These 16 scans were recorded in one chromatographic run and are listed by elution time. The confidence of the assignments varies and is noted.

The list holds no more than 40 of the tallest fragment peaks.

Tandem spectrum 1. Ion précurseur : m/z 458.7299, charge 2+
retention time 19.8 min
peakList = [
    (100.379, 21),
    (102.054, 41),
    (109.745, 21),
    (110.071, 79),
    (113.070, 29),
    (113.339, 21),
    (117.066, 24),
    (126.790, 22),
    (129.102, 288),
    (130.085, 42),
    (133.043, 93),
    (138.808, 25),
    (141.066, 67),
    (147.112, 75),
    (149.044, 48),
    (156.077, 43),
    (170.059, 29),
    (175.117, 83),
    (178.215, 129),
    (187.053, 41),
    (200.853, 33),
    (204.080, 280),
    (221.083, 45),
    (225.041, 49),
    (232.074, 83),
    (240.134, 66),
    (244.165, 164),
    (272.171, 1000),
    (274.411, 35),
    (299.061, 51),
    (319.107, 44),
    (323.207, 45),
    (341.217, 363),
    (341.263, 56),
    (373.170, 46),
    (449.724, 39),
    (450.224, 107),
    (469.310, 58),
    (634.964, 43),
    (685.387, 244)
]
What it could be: {"C[Carbamidomethyl]ASEKPPK": "confident, 99%"}
Error: -3.4 ppm; Measured neutral mass: 915.445 Da; Cleavage: one end was not made by the enzyme; Order taken from the database: C1-A2
Fragment assignments:
* 147.11 = y1
* 244.17 = y2
* 341.22 = y3
* 469.31 = y4
* 685.39 = y6
* 232.07 = b2
* 319.11 = b3
* 129.10 = y1-H2O
* 130.09 = y1-NH3
* 323.21 = y3-H2O
* 133.04 = a1
* 204.08 = a2
* 449.72 = p-H2O++
* 102.05 = Imm-E

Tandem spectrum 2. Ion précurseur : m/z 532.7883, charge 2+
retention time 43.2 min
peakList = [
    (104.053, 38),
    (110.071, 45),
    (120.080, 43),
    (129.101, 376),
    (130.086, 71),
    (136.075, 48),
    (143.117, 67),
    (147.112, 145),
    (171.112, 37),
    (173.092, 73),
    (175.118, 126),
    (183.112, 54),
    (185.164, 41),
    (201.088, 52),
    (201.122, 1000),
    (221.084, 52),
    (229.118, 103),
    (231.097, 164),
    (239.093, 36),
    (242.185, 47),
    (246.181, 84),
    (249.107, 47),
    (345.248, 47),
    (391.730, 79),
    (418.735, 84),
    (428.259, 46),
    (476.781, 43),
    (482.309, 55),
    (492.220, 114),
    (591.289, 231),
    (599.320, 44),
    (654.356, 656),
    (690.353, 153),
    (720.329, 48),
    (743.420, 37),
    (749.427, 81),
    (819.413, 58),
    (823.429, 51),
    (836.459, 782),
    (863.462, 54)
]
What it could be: {"DLSD[Dehydrated]GIHVVK": "leaning, 80%", "none of these": "doubtful, 20%"}
Measured neutral mass: 1063.562 Da
Fragment assignments:
* 147.11 = y1
* 246.18 = y2
* 345.25 = y3
* 482.31 = y4
* 749.43 = y7
* 836.46 = y8
* 418.74 = y8++
* 229.12 = b2
* 720.33 = b7
* 129.10 = y1-H2O
* 130.09 = y1-NH3
* 201.12 = a2
* 143.12 = internal GI-CO
* 171.11 = internal GI
* 110.07 = Imm-H

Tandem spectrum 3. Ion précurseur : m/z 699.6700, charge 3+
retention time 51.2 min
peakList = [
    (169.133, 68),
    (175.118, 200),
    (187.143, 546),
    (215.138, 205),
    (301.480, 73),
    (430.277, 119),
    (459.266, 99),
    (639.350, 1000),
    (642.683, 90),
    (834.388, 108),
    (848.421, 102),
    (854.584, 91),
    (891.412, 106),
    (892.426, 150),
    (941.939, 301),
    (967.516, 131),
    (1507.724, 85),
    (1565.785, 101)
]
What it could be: {"TLTNDC[Carbamidomethyl]DPGRPPEVDAALR": "fairly confident, 90%"}
Error: -3.6 ppm; Measured neutral mass: 2095.988 Da; Cleavage: one end was not made by the enzyme; Order taken from the database: T1-L2, D5-D7, P8-R10, P11-D15, A16-L18
Fragment assignments:
* 175.12 = y1
* 430.28 = y4
* 967.52 = y9
* 639.35 = y12++
* 834.39 = y15++
* 891.41 = y16++
* 941.94 = y17++
* 215.14 = b2
* 187.14 = a2

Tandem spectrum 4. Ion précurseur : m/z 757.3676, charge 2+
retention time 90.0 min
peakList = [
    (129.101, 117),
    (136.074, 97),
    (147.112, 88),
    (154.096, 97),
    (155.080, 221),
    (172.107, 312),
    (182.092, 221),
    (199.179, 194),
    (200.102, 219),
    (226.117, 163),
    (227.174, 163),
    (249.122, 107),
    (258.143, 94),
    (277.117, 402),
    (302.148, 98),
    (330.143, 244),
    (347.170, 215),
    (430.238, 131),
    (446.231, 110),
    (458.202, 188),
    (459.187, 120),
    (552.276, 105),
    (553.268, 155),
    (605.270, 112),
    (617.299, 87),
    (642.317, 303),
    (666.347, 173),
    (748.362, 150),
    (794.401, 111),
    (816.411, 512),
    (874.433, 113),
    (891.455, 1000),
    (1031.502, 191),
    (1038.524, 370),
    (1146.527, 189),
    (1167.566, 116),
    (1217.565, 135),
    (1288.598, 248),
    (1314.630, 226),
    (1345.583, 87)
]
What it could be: {"QAFEFPQIN[Deamidated]YQK": "tentative, 60%", "QAFEFPQINYQ[Deamidated]K": "doubtful, 35%"}
The doubt is over which residue is modified.
Measured neutral mass: 1512.721 Da
Fragment assignments under the best match:
* 147.11 = y1
* 553.27 = y4
* 666.35 = y5
* 794.40 = y6
* 891.46 = y7
* 446.23 = y7++
* 1038.52 = y8
* 1167.57 = y9
* 1314.63 = y10
* 200.10 = b2
* 347.17 = b3
* 129.10 = y1-H2O
* 258.14 = y2-NH3
* 874.43 = y7-NH3
* 182.09 = b2-H2O
* 330.14 = b3-NH3
* 458.20 = b4-H2O
* 459.19 = b4-NH3
* 605.27 = b5-H2O
* 172.11 = a2
* 748.36 = p-H2O++
* 226.12 = internal PQ
* 249.12 = internal FE-CO
* 277.12 = internal FE
* 136.07 = Imm-Y

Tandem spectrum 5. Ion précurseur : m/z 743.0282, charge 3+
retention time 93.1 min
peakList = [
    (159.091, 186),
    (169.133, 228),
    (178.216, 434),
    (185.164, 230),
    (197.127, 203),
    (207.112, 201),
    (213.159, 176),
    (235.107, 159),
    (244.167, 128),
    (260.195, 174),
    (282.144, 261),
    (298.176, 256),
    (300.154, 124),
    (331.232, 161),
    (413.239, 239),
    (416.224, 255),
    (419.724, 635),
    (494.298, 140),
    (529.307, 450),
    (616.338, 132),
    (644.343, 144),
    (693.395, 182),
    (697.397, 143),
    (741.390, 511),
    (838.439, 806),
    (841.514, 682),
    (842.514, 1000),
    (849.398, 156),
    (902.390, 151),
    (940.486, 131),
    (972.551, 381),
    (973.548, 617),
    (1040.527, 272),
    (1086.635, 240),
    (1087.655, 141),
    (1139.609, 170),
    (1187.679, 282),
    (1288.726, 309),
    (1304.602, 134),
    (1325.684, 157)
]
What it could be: {"FSTGSDLGHWVTTPPDIPGSR": "fairly confident, 90%"}
Error: -3.5 ppm; Measured neutral mass: 2226.063 Da; Cleavage: one end was not made by the enzyme; Order taken from the database: F1-S2, T3-H9, P18-R21
Fragment assignments:
* 416.22 = y4
* 529.31 = y5
* 644.34 = y6
* 741.39 = y7
* 838.44 = y8
* 419.72 = y8++
* 1040.53 = y10
* 1139.61 = y11
* 1325.68 = y12
* 235.11 = b2
* 902.39 = b9
* 207.11 = a2
* 282.14 = internal TTP-H2O
* 300.15 = internal TTP
* 159.09 = Imm-W

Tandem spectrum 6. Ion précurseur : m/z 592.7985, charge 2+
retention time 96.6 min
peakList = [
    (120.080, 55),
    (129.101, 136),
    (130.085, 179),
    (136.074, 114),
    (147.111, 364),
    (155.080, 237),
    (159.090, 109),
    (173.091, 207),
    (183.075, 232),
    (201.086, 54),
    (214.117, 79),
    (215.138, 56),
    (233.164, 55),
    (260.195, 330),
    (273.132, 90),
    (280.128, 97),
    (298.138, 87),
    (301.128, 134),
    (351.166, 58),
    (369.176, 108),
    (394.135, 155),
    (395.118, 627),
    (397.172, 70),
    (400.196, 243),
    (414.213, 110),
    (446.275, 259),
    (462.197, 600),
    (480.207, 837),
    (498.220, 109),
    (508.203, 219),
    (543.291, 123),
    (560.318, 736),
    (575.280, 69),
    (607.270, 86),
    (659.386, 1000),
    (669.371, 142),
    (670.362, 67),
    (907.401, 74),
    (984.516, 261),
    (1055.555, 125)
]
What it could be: {"EAD[Dehydrated]DIVNWLK": "tentative, 50%", "EADD[Dehydrated]IVNWLK": "tentative, 40%"}
The doubt is over which residue is modified.
Measured neutral mass: 1183.582 Da
Fragment assignments under the best match:
* 147.11 = y1
* 260.20 = y2
* 446.28 = y3
* 560.32 = y4
* 659.39 = y5
* 984.52 = y8
* 1055.56 = y9
* 201.09 = b2
* 129.10 = y1-H2O
* 130.09 = y1-NH3
* 543.29 = y4-NH3
* 183.08 = b2-H2O
* 395.12 = b4-H2O
* 508.20 = b5-H2O
* 607.27 = b6-H2O
* 907.40 = b8-H2O
* 173.09 = a2
* 214.12 = internal VN
* 273.13 = internal NW-CO
* 301.13 = internal NW
* 397.17 = internal AD[Dehydrated]DI
* 400.20 = internal VNW
* 414.21 = internal NWL
* 159.09 = Imm-W

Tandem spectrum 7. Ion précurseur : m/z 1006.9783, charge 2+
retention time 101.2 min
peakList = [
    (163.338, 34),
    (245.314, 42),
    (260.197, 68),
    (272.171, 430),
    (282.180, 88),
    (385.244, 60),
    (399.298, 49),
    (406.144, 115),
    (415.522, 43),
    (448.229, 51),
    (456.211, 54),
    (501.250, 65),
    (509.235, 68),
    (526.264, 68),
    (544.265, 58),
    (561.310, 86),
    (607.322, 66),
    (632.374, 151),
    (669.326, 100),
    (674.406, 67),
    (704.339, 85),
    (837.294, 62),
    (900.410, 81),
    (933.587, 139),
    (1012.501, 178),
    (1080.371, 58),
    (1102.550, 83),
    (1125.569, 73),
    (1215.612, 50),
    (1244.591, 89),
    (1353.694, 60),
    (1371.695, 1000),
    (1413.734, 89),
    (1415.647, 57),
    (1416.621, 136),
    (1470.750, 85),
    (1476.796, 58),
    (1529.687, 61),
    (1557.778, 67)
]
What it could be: {"C[Pyro-carbamidomethyl]VYMDNANEPHNVIILK": "tentative, 40%", "none of these": "tentative, 60%"}
Measured neutral mass: 2011.942 Da
Fragment assignments:
* 260.20 = y2
* 933.59 = y8
* 1476.80 = y13
* 406.14 = b3
* 837.29 = b7
* 1080.37 = b9

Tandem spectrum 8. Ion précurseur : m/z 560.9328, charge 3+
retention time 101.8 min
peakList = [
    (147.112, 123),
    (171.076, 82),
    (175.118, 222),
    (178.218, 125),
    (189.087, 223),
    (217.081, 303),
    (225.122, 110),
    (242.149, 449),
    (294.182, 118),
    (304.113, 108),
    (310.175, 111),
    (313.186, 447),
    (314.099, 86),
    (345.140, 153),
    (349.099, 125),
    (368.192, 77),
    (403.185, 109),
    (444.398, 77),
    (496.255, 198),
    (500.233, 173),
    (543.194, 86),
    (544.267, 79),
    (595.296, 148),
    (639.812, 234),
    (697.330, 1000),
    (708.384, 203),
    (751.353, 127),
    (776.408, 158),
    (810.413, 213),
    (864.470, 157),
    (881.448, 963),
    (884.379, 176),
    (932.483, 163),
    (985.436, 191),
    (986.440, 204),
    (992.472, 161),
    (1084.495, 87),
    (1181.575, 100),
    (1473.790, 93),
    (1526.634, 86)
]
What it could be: {"SESVPPVTDW[Oxidation]AWYK": "leaning, 70%", "none of these": "doubtful, 30%"}
Measured neutral mass: 1679.777 Da
Fragment assignments:
* 147.11 = y1
* 310.18 = y2
* 496.26 = y3
* 884.38 = y6
* 985.44 = y7
* 1084.50 = y8
* 1181.58 = y9
* 639.81 = y10++
* 217.08 = b2
* 304.11 = b3
* 403.19 = b4
* 500.23 = b5
* 189.09 = a2
* 294.18 = internal VPP
* 986.44 = y7 iso1

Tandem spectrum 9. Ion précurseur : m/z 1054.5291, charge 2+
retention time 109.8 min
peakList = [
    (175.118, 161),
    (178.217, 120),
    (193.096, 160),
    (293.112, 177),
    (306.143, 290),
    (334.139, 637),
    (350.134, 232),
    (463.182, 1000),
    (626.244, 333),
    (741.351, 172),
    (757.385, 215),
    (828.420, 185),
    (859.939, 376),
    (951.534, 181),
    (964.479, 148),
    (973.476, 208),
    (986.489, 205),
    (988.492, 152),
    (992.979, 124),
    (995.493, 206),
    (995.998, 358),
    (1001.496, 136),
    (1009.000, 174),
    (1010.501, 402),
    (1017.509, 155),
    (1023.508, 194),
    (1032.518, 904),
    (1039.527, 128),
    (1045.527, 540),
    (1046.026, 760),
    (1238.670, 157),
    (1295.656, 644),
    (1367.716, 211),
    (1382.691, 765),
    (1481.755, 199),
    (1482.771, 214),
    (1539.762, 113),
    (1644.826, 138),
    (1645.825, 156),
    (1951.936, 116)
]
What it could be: {"LFETVEELSSPLTAHVTGR + a sodium ion in place of a proton (+21.982 Da) (site open)": "tentative, 40%", "none of these": "tentative, 60%"}
Measured neutral mass: 2107.044 Da
Fragment assignments:
* 175.12 = y1
* 951.53 = y9
* 1238.67 = y12
* 1367.72 = y13
* 859.94 = y16++
* 741.35 = b6
* 1539.76 = b14
* 1045.53 = p-H2O++
* 1046.03 = p-NH3++

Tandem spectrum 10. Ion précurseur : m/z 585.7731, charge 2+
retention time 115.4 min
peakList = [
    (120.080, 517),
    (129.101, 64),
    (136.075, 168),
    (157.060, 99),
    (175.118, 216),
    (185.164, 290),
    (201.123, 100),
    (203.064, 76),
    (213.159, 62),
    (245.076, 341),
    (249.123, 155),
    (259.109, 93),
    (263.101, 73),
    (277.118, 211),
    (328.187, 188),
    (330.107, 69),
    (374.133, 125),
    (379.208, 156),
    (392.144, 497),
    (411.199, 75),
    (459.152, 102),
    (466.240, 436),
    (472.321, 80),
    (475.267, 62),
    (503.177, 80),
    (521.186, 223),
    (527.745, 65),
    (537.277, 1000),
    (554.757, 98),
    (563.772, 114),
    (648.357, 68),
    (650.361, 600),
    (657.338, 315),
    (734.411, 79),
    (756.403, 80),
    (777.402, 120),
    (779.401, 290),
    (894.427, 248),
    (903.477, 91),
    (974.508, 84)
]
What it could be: {"[Formyl]-TFDEIASGFR": "leaning, 65%", "T[Formyl]FDEIASGFR": "doubtful, 20%"}
The doubt is over which residue is modified.
Measured neutral mass: 1169.532 Da
Fragment assignments under the best match:
* 175.12 = y1
* 379.21 = y3
* 466.24 = y4
* 537.28 = y5
* 650.36 = y6
* 779.40 = y7
* 894.43 = y8
* 277.12 = b2
* 392.14 = b3
* 521.19 = b4
* 259.11 = b2-H2O
* 374.13 = b3-H2O
* 503.18 = b4-H2O
* 249.12 = a2
* 245.08 = internal DE
* 263.10 = internal FD
* 120.08 = Imm-F

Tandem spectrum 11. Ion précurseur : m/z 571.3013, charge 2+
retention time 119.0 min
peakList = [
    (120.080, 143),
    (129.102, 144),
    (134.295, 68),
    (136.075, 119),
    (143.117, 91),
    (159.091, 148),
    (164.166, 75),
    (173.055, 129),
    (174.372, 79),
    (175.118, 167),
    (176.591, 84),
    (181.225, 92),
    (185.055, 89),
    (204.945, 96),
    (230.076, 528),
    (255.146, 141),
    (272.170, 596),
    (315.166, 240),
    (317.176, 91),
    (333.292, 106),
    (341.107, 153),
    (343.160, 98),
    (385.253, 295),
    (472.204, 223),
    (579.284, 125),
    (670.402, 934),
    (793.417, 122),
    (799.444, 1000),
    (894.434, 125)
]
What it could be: {"N[Deamidated]GGLEVWLPR": "confident, 98%"}
Error: -4.1 ppm; Measured neutral mass: 1140.588 Da; Order taken from the database: N1-G2, V6-W7
Fragment assignments:
* 175.12 = y1
* 272.17 = y2
* 385.25 = y3
* 670.40 = y5
* 799.44 = y6
* 173.06 = b2
* 230.08 = b3
* 343.16 = b4
* 472.20 = b5
* 255.15 = y2-NH3
* 315.17 = a4
* 159.09 = Imm-W

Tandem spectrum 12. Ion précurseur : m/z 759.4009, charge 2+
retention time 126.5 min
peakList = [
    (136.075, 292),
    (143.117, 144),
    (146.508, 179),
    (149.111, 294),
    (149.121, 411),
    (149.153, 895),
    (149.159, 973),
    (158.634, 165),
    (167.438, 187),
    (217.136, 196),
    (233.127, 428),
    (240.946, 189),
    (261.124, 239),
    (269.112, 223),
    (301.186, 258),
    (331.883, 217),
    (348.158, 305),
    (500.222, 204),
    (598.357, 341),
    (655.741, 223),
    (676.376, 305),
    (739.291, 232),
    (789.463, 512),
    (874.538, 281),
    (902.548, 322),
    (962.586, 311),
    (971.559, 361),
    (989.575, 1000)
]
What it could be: {"RYTIAALLSPYSY": "fairly confident, 90%"}
Error: -3.5 ppm; Measured neutral mass: 1516.787 Da; Cleavage: one end was not made by the enzyme; Order taken from the database: R1-A6, P10-Y11, S12-Y13
Fragment assignments:
* 269.11 = y2
* 676.38 = b6
* 789.46 = b7
* 902.55 = b8
* 989.58 = b9
* 971.56 = b9-H2O
* 348.16 = internal SPY
* 136.08 = Imm-Y

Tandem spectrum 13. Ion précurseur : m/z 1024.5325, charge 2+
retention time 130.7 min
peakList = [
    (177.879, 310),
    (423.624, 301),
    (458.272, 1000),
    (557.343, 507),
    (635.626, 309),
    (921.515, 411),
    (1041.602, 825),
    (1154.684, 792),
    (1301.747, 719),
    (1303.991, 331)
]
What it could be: {"TTDNSDLFINSIGIVPSVR": "fairly confident, 90%"}
Error: -4.0 ppm; Measured neutral mass: 2047.050 Da; Cleavage: one end was not made by the enzyme; Order taken from the database: T1-L7, N10-I14, P16-R19
Fragment assignments:
* 458.27 = y4
* 557.34 = y5
* 1041.60 = y10
* 1154.68 = y11
* 1301.75 = y12

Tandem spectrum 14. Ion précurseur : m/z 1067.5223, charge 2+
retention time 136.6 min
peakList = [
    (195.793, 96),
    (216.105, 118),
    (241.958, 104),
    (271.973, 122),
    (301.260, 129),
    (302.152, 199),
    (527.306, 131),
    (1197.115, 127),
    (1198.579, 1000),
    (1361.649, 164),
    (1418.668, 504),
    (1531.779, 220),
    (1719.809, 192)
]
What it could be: {"MLGIGMLGYPGFQATTYASR": "fairly confident, 90%"}
Error: -4.1 ppm; Measured neutral mass: 2133.030 Da; Cleavage: one end was not made by the enzyme; Order taken from the database: M1-G3, G5-L7, P10-R20
Fragment assignments:
* 1198.58 = y11
* 1361.65 = y12
* 1418.67 = y13
* 1719.81 = y16
* 302.15 = b3

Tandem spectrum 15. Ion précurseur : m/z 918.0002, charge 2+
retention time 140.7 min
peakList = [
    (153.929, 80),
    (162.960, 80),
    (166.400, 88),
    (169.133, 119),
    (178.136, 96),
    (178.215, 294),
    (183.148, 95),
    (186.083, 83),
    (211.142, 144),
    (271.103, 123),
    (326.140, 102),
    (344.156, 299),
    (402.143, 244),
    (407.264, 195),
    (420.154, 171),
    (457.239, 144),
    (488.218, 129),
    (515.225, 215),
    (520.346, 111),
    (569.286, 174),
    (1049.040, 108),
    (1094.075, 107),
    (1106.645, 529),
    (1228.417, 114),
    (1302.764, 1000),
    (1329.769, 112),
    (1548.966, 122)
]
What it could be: {"SGSGMLPVPLLTIYSATK": "tentative, 60%", "none of these": "tentative, 40%"}
Measured neutral mass: 1833.986 Da
Fragment assignments:
* 569.29 = y5
* 1106.65 = y10
* 1302.76 = y12
* 420.15 = b5
* 271.10 = b4-H2O
* 402.14 = b5-H2O
* 515.23 = b6-H2O
* 183.15 = internal LP-CO
* 211.14 = internal LP
* 407.26 = internal LPVP
* 520.35 = internal PVPLL

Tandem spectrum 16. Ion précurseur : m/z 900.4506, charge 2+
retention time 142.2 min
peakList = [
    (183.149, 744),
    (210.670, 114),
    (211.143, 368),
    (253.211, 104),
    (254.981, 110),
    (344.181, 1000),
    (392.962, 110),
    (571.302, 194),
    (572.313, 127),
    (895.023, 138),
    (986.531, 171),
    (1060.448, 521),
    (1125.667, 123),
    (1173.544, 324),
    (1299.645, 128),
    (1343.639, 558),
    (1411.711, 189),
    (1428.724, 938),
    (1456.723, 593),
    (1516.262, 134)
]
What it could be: {"RLWDVS[Formyl]C[Carbamidomethyl]DLLGLPID": "doubtful, 35%", "none of these": "leaning, 65%"}
Measured neutral mass: 1798.887 Da
Fragment assignments:
* 344.18 = y3
* 571.30 = b4
* 1060.45 = b8
* 1173.54 = b9
* 1343.64 = b11
* 1456.72 = b12
* 1428.72 = a12
* 183.15 = internal LP-CO
* 211.14 = internal LP

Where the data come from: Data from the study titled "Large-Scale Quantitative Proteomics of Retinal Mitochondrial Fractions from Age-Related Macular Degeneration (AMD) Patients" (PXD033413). The biological source of the sample is Homo sapiens. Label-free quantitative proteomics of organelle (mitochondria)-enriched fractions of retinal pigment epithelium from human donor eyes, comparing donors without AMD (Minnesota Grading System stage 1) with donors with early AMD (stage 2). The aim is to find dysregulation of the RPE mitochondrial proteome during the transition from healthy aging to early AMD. Experimental condition: material: retinal pigment epithelium, organelle-enriched fraction; clinical group: early AMD (Minnesota Grading System stage 2). Digestion protease: trypsin. The mass spectrometer was Orbitrap Fusion Lumos.